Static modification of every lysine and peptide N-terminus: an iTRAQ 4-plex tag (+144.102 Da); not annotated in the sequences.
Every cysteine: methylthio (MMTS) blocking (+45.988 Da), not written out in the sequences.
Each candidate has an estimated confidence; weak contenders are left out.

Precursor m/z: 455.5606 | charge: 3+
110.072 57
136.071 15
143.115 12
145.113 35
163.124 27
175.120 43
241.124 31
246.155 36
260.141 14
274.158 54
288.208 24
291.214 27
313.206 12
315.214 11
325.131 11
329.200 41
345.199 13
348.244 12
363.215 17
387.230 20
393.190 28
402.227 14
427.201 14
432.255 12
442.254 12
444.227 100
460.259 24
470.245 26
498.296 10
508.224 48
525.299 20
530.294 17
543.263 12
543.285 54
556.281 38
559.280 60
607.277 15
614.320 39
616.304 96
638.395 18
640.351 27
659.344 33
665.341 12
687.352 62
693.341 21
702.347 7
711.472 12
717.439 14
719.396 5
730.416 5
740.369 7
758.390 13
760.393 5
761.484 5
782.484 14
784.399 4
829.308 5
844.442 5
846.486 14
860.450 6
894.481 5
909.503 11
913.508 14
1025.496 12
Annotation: y1 +R 175.120, y3 +AM(ox) 393.190, y4 +D 508.224, y5 +V 607.277, b2 +EL 387.230, b4 +GD 559.280, b5 +G 616.304, b6 +A 687.352, b7 +A 758.390, y5-64 543.285, y6-64 614.320, b7-18 740.369, b10-18 1025.496, a1 246.155, a6 659.344
Interpretation: ELGDGAAVDAM(ox)R
Match confidence: almost certain, 99%
Chemical formula: C52[13C]3H93N16[15N]O21S; Explained intensity: 38%; Protein: Fructose-1,6-bisphosphatase (glpX, A0A2W1K1G0); Residues the ladder does not order: E1-L2, G3-D4, A10-M11

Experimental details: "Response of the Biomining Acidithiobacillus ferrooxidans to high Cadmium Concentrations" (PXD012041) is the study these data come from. Sample organism: Acidithiobacillus ferrooxidans ATCC 53993. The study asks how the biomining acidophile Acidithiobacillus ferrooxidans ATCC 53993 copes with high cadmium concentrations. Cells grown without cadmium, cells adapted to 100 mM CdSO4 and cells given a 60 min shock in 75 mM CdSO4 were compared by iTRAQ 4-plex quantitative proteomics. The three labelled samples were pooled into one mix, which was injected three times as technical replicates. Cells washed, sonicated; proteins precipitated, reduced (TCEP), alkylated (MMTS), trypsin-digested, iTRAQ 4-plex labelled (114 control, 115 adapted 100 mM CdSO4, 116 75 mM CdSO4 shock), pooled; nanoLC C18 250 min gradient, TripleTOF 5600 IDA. Recorded for this sample: strain: ATCC 53993; material: cells; itraq mix: control (114), adapted to 100 mM CdSO4 (115), 60 min shock in 75 mM CdSO4 (116). Digest: trypsin. Recorded on TripleTOF 5600.